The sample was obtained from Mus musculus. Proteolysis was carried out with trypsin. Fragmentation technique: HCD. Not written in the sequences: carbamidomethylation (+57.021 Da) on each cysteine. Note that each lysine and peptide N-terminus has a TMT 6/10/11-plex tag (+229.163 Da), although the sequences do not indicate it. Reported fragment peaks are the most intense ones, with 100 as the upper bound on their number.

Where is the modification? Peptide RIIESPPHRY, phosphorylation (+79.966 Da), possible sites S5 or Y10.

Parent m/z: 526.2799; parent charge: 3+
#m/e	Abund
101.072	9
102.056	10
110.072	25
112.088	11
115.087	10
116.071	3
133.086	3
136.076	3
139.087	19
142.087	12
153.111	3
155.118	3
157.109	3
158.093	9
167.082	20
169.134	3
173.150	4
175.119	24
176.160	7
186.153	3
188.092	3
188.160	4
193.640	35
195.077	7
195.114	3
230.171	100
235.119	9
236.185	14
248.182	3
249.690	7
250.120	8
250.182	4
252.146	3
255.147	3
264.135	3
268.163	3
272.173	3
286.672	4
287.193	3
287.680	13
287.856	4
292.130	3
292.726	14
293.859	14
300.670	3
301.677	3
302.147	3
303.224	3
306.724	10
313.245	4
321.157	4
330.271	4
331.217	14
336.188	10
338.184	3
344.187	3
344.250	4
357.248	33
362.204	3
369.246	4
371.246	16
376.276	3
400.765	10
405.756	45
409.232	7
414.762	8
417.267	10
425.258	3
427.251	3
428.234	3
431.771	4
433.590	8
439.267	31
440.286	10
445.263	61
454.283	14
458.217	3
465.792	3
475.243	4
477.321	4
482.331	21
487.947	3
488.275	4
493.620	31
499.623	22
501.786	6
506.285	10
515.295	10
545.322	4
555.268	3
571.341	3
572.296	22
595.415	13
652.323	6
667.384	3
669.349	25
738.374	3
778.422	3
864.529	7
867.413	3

RIIES[Phospho]PPHRY, with S5 as the site. The ions y3 at 475.243, y4 at 572.296 and y5 at 669.349 fit S5 and not Y10.

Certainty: near certain
Explained peaks: 102.056 imm E; 110.072 imm H; 112.088 imm R-NH3; 136.076 imm Y; 193.640 b1^2+; 230.171 tag ion; 250.182 b2^2+; 306.724 b3^2+; 321.157 y2-NH3; 338.184 y2; 371.246 b4^2+; 405.756 b5-H3PO4^2+; 454.283 b6-H3PO4^2+; 458.217 y3-NH3; 475.243 y3; 482.331 b2-NH3; 488.275 int(PPHR); 493.620 p-H3PO4^3+; 555.268 y4-NH3; 571.341 b8-H3PO4^2+; 572.296 y4; 595.415 b3-NH3; 652.323 y5-NH3; 669.349 y5; 738.374 y6-H3PO4; 867.413 y7-H3PO4